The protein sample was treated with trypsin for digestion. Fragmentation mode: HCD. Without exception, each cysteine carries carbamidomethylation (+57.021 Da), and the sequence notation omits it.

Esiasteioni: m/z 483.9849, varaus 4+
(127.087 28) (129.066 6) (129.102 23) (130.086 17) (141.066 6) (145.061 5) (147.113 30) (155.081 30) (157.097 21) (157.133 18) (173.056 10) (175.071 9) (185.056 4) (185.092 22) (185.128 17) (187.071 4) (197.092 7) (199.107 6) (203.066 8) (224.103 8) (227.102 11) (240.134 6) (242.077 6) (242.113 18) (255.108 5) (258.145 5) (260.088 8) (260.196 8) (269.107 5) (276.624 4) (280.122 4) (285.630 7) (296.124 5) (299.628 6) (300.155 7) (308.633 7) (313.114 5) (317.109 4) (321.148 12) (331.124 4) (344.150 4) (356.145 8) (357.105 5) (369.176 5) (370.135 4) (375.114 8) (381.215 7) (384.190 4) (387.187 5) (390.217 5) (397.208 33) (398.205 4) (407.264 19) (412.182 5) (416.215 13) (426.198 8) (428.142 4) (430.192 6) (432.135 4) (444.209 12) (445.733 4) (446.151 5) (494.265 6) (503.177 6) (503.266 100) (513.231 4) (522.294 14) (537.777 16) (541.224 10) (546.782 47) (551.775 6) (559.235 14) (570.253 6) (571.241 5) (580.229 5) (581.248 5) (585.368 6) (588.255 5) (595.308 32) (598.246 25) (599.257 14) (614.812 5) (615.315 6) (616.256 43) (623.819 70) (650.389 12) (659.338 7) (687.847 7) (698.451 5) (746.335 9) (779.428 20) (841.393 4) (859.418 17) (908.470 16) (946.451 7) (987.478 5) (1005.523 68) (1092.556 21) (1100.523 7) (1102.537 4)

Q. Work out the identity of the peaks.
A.
m/z 147.113: y1
m/z 260.196: y2
m/z 407.264: y3
m/z 522.294: y4
m/z 650.389: y5
m/z 779.428: y6
m/z 390.217: y6++
m/z 908.470: y7
m/z 1005.523: y8
m/z 503.266: y8++
m/z 1092.556: y9
m/z 546.782: y9++
m/z 595.308: y10++
m/z 397.208: y10+++
m/z 623.819: y11++
m/z 416.215: y11+++
m/z 659.338: y12++
m/z 687.847: y13++
m/z 185.128: b2
m/z 300.155: b3
m/z 387.187: b4
m/z 444.209: b5
m/z 559.235: b6
m/z 616.256: b7
m/z 129.102: y1-H2O
m/z 130.086: y1-NH3
m/z 381.215: y6-H2O++
m/z 445.733: y7-H2O++
m/z 494.265: y8-H2O++
m/z 537.777: y9-H2O++
m/z 614.812: y11-H2O++
m/z 369.176: b4-H2O
m/z 426.198: b5-H2O
m/z 541.224: b6-H2O
m/z 598.246: b7-H2O
m/z 157.133: a2
m/z 127.087: int. GP-CO
m/z 129.066: int. GA
m/z 145.061: int. SG
m/z 155.081: int. GP
m/z 157.097: int. PS-CO
m/z 173.056: int. GD
m/z 175.071: int. DS-CO
m/z 185.056: int. DS-H2O
m/z 185.092: int. PS
m/z 187.071: int. AD
m/z 199.107: int. PE-CO
m/z 203.066: int. DS
m/z 224.103: int. GPS-H2O
m/z 227.102: int. PE
m/z 240.134: int. EK-H2O
m/z 242.077: int. DSG-H2O
m/z 242.113: int. GPS
m/z 258.145: int. EK
m/z 260.088: int. DSG
m/z 317.109: int. SGDG
m/z 331.124: int. ADSG
m/z 356.145: int. PEE
m/z 375.114: int. DSGD
m/z 746.335: int. PEEKDF
m/z 615.315: y11-H2O++ isotope

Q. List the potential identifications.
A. LADSGDGAGPSPEEKDFLK
Chance of being right: 0.99

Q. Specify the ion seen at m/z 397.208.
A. m/z 397.208 corresponds to y10+++, i.e. the last 10 residues (PSPEEKDFLK), charge 3+.

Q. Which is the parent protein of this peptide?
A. G-patch domain and KOW motifs-containing protein (GPKOW, Q92917), residues 32 to 50.

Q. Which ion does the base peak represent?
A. m/z: 503.266 | Ion: y8++ | Description: the last 8 residues (PEEKDFLK), charge 2+

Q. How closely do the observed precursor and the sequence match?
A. The calculated m/z comes out at 483.9851, for an error of -0.4 ppm.